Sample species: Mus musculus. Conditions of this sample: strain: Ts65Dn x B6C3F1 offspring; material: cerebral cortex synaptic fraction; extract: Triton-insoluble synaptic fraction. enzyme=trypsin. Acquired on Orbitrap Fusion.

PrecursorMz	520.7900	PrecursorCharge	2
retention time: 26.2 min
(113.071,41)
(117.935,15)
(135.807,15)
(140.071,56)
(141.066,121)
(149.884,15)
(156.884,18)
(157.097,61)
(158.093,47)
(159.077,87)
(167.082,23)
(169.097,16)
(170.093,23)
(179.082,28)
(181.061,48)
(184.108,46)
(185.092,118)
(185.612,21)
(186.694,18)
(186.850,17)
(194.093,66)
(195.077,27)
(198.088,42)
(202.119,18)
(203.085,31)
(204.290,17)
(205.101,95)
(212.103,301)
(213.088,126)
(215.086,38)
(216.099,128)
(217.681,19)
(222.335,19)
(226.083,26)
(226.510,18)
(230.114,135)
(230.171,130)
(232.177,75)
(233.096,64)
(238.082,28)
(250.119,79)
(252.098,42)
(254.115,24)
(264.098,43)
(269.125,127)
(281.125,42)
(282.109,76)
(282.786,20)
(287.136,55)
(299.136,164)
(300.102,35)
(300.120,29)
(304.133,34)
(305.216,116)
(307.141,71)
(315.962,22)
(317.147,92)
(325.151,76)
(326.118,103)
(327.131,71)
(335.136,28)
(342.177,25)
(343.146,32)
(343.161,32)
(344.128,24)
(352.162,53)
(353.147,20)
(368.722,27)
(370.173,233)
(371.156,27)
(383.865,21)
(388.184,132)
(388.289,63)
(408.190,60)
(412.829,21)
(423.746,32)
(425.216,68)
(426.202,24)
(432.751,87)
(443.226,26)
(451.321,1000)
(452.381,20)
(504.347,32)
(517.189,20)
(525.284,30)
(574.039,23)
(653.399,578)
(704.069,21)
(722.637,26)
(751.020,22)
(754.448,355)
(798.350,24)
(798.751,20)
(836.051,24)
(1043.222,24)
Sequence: ASQTMAK[TMTpro] (75%)
Identified fragments:
451.321	y1
653.399	y3
754.448	y4
159.077	b2
287.136	b3
388.184	b4
504.347	y2-H2O
368.722	y4-H2O^2
432.751	y5-H2O^2
141.066	b2-H2O
269.125	b3-H2O
370.173	b4-H2O
371.156	b4-NH3
198.088	internal SQ-H2O
202.119	internal QT-CO
203.085	internal MA
205.101	internal TM-CO
212.103	internal QT-H2O
215.086	internal TM-H2O
216.099	internal SQ
230.114	internal QT
233.096	internal TM
299.136	internal SQT-H2O
304.133	internal TMA
317.147	internal SQT
305.216	tag ion